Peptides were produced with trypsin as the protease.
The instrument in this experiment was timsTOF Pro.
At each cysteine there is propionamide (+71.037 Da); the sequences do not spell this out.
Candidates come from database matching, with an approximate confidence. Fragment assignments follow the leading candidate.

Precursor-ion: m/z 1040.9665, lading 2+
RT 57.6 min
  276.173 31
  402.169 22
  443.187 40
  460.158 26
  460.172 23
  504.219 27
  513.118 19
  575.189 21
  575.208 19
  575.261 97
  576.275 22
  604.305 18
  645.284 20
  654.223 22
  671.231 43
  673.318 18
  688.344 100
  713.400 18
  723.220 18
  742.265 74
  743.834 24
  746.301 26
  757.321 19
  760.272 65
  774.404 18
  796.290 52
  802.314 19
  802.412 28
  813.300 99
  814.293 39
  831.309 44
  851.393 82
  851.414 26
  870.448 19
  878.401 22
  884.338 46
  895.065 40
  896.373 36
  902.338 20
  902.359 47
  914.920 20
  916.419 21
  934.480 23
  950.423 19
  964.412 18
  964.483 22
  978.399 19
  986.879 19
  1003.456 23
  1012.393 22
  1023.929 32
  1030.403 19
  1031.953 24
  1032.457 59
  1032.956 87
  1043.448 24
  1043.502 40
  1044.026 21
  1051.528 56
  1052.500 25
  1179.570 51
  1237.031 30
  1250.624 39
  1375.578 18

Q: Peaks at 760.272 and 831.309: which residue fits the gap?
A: A difference of 71.037 is observed; it matches alanine (A), residue mass 71.037.

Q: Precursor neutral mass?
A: The m/z less the proton mass (1.00728), all multiplied by 2, is 2079.918 Da.

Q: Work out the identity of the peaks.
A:
688.344 y6
813.300 b10-H2O
575.261 y5
1032.956 precursor-NH3 2+ iso1
742.265 b9-H2O
760.272 b9
1032.457 precursor-NH3 2+
1051.528 y9
1179.570 y10
884.338 b11-H2O
831.309 b10
671.231 b8-H2O
1250.624 y11
504.219 y4
851.414 y7
1031.953 precursor-H2O 2+
460.172 b5
1012.393 b12-H2O
964.483 y8
575.189 b6
902.338 b11
914.920 b19 2+
950.423 b20 2+
1030.403 b12
1375.578 b15-H2O

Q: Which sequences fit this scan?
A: EGSGEDGGAAAQSLYIANHAY
P(correct): 0.99

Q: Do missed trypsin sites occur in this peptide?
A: Missed cleavages: none.

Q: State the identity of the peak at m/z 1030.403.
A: The ion at m/z 1030.403 is b12, corresponding to the first 12 residues (EGSGEDGGAAAQ), charge 1+.

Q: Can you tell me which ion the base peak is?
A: Ion y6 is the peak at m/z 688.344: the last 6 residues (IANHAY), charge 1+.

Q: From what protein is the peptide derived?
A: Fructose-bisphosphate aldolase C (ALDOC, P09972), residues 344 to 364.